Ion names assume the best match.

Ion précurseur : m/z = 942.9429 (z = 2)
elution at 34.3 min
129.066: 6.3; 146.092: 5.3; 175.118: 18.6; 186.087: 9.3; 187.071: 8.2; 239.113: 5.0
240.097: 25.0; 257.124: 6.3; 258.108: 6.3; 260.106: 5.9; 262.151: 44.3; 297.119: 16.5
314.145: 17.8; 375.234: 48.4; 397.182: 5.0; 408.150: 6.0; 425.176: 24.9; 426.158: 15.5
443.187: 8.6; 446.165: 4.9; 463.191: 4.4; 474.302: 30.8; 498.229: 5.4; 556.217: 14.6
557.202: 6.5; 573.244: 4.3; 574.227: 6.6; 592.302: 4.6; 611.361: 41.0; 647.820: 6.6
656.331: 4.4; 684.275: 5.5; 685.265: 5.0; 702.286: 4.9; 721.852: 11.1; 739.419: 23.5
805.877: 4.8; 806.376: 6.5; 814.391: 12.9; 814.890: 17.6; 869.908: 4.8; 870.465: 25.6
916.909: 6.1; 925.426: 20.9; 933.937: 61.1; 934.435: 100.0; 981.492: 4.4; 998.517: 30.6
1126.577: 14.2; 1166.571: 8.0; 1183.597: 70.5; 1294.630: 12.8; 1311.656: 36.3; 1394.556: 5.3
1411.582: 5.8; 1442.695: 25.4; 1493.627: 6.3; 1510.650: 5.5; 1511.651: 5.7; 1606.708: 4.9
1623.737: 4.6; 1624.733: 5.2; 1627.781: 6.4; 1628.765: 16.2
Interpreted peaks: {"175.118": "y1", "186.087": "int(QG)", "187.071": "int(GQ(deam))", "239.113": "b2-H2O", "240.097": "b2-NH3", "257.124": "b2", "260.106": "int(MQ)", "262.151": "y2", "297.119": "b3-NH3", "314.145": "b3", "375.234": "y3", "425.176": "b4-H2O", "426.158": "b4-NH3", "443.187": "b4", "474.302": "y4", "556.217": "b5-H2O", "557.202": "b5-NH3", "574.227": "b5", "592.302": "y10²⁺", "611.361": "y5", "647.820": "y11-NH3²⁺", "656.331": "y11²⁺", "684.275": "b6-H2O", "685.265": "b6-NH3", "702.286": "b6", "721.852": "y12²⁺", "739.419": "y6", "805.877": "y14-H2O²⁺", "806.376": "y14-NH3²⁺", "814.890": "y14²⁺", "869.908": "y15-H2O²⁺", "870.465": "y7", "933.937": "p-H2O²⁺", "934.435": "p-NH3²⁺", "981.492": "y8-NH3", "998.517": "y8", "1126.577": "y9", "1166.571": "y10-NH3", "1183.597": "y10", "1294.630": "y11-NH3", "1311.656": "y11", "1394.556": "b12-NH3", "1411.582": "b12", "1442.695": "y12", "1493.627": "b13-NH3", "1510.650": "b13", "1511.651": "b13 isotope", "1606.708": "b14-NH3", "1623.737": "b14", "1624.733": "b14 isotope", "1628.765": "y14"}
ID: QQGQ(deam)MQGQQMQHVISR (confidence 0.98)
Formula: C75H125N27O26S2 | Residues the ladder does not order: none

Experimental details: Alkaline extraction (pH 12.5), acid precipitation (pH 4.5), resolubilization at pH 7.2, 3 kDa ultrafiltration; DTT/IAA, S-trap trypsin digestion; nanoLC C18 100-min gradient, Orbitrap Exploris 480 DDA. Experimental condition: organism: Brassica napus; material: rapeseed protein isolate; extract: alkaline extraction, acid precipitation, soluble at pH 7.2, ultrafiltration 3 kDa. Digestion of the proteins employed trypsin. Fragmentation was carried out by HCD, with Orbitrap Exploris 480 as the instrument.